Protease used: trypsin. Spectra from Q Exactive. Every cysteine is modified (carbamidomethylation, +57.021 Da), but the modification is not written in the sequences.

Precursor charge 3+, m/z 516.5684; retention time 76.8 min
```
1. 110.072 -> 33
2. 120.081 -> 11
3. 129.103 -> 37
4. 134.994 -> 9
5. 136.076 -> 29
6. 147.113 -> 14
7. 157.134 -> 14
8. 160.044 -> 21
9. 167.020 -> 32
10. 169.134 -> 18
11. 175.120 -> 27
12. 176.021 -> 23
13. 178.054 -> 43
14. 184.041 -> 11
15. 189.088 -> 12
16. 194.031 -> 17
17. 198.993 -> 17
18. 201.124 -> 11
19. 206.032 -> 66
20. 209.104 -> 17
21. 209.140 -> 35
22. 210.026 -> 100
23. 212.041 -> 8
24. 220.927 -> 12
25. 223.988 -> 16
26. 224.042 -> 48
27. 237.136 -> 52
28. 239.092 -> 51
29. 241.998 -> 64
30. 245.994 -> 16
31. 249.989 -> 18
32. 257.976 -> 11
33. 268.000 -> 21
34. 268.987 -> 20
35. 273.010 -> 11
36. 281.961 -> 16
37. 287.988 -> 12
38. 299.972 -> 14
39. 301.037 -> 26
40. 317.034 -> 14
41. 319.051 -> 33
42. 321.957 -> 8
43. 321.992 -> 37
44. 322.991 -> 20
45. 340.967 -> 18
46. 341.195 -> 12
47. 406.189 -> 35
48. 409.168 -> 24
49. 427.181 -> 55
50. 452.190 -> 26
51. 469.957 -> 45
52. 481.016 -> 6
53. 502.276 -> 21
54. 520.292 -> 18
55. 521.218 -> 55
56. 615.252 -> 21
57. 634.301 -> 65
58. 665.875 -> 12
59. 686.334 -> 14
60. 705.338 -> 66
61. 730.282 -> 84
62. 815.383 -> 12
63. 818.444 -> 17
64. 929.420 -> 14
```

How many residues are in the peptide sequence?
14 residues.

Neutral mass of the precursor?
Applying (m/z − 1.00728) × 3 yields 1546.683 Da.

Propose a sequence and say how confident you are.
* HADAGYDIALDCAR [near certain]

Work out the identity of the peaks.
ion	m/z
imm H	110.072
imm Y	136.076
y_1	175.120
b_2	209.104
y_3	406.189
b_5	452.190
y_4	521.218
b_6	615.252
y_5	634.301
y_6	705.338
b_7	730.282

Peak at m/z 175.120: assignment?
The ion y_1 gives the peak at m/z 175.120; it corresponds to the last residue (R), charge 1+.

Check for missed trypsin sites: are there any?
Count: 0.